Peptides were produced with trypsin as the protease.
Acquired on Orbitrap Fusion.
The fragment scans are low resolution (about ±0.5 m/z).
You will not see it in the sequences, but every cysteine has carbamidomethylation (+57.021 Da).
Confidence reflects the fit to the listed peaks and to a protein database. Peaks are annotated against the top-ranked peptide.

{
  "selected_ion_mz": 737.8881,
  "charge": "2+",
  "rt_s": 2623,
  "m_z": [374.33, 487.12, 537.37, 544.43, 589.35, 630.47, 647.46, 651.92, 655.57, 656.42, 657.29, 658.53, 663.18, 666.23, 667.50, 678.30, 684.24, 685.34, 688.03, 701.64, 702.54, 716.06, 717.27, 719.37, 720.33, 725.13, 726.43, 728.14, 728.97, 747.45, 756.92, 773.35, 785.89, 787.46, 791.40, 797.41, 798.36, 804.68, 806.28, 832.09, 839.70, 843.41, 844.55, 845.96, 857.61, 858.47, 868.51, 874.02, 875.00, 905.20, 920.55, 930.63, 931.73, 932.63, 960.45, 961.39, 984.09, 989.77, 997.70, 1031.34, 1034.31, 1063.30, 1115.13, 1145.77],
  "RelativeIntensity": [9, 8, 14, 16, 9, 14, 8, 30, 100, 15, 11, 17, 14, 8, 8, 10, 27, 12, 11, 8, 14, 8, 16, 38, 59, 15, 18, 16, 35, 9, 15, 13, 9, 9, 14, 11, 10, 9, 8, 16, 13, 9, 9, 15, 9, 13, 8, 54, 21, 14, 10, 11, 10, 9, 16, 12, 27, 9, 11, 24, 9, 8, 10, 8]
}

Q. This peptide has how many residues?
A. Length: 13 residues.

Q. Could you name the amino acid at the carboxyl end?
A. Arginine, symbol R.

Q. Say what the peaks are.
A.
  537.37 y4
  651.92 y11(2+)
  667.50 y5-NH3
  678.30 b7
  684.24 y5
  685.34 y5 13C
  702.54 y12(2+)
  728.97 precursor-H2O(2+)
  773.35 b8-H2O
  791.40 b8
  797.41 y6
  920.55 b9-H2O
  960.45 y7
  961.39 y7 13C
  1031.34 y8

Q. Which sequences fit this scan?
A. ATGTIAYLFFTNR
How sure: 0.99

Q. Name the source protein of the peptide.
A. Low-density lipoprotein receptor (LDLR, A0A5F5PXP6), residues 395 to 407.

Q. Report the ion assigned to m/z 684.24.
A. You are looking at y5 at m/z 684.24, which corresponds to the last 5 residues (FFTNR), charge 1+.